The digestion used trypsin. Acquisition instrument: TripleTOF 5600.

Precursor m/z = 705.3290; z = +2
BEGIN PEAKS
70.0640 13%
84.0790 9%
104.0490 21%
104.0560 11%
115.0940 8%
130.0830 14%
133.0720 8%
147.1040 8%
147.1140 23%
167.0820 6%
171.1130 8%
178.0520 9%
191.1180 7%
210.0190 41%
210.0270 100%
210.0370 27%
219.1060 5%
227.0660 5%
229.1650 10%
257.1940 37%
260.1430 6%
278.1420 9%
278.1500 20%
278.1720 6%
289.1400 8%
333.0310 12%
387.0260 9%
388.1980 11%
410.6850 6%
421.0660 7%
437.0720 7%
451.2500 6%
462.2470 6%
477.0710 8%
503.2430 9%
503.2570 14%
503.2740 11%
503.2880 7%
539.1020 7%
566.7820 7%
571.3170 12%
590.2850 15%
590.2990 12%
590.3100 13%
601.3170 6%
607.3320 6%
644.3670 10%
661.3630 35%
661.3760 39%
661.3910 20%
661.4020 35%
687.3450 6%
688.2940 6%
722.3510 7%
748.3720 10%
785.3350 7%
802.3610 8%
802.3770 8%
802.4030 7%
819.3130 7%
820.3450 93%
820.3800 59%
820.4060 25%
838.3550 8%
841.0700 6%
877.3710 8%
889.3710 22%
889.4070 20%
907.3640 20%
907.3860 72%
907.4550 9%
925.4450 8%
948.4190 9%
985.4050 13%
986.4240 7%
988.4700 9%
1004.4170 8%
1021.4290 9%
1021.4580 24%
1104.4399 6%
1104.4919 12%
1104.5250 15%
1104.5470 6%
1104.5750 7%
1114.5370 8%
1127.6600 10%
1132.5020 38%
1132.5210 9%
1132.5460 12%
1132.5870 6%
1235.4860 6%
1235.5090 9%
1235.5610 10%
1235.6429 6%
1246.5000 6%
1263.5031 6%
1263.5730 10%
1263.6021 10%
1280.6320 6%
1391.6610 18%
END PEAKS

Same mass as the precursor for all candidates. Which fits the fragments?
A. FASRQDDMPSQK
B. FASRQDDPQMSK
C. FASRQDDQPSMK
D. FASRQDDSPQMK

Candidate D. The b and y ions that match come to 8 for A, 8 for B, 10 for C and 12 for D.

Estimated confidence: 99%
Fragment ions: {"147.1140": "y1", "278.1500": "y2", "503.2570": "y4", "590.2990": "y5", "948.4190": "y8", "1104.5250": "y9", "462.2470": "b4", "590.3100": "b5", "820.3450": "b7", "410.6850": "b7++", "907.3860": "b8", "1132.5020": "b10", "260.1430": "y2-H2O", "688.2940": "b6-NH3", "802.3610": "b7-H2O", "889.3710": "b8-H2O", "986.4240": "b9-H2O", "1246.5000": "b11-NH3", "191.1180": "a2", "70.0640": "imm. P"}